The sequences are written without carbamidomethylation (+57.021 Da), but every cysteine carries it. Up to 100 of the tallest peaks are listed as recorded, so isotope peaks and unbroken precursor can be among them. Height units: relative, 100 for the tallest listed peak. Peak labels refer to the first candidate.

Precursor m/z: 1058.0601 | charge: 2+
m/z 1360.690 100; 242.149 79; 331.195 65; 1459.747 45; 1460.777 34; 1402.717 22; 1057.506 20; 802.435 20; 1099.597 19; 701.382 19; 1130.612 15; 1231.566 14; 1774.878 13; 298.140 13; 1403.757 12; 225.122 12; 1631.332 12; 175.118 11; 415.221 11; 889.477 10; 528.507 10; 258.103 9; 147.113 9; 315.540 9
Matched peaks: y1 = 147.113, y3 = 331.195, y7 = 701.382, y8 = 802.435, y11 = 1130.612, y13 = 1360.690, y14 = 1459.747, y17 = 1774.878, b2 = 242.149, b2-17 = 225.122
Leading candidate: LQVDSLVTESQLTGALEPSK - 90%
PTMs: none
Molecular formula: C91H155N23O34
Monoisotopic mass: 2114.1107 Da
Explained intensity: 65%
Cleavages seen: 9 of 19
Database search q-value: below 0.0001
Protein: Nephrocystin-1 (Nphp1, Q9QY53)
Position in protein: 22-41

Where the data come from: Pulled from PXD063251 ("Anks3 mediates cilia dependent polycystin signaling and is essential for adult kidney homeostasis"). The specimen is from Mus musculus. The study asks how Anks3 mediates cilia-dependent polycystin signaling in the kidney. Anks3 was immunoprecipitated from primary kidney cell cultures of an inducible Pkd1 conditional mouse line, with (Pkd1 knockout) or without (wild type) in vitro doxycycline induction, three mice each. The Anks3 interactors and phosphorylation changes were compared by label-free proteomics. Sample conditions: strain: Pkd1 flox/flox; Pax8rtTA; TetOCre; material: primary kidney cell culture; extract: anti-Anks3 immunoprecipitate, 75 kDa gel band. Cleaved with trypsin. Which instrument? Q Exactive Plus.